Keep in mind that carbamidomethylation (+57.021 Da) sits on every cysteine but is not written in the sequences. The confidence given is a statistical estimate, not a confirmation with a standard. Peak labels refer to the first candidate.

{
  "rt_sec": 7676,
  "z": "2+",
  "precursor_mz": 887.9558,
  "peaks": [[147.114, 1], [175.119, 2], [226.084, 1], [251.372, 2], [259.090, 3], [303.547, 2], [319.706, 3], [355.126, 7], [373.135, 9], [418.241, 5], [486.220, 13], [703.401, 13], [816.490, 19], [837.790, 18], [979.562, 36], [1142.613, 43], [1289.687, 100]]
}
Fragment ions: 1289.687 is y11, 1142.613 is y10, 979.562 is y9, 816.490 is y8, 486.220 is b4, 703.401 is y7, 373.135 is b3, 355.126 is b3-H2O, 418.241 is y4, 259.090 is b2, 175.119 is y1
Best candidate: [+27.9949]-TENIFYYLATIATAR - fair, 80%
Precursor neutral mass: 1773.897 Da

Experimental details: The sample comes from Chlamydomonas reinhardtii. Conditions of this sample: material: cells, membrane-enriched pellet; treatment: UV-B; time: 16 h; medium: High Salt Medium. The proteins underwent trypsin digestion. Instrument of acquisition: Q Exactive HF.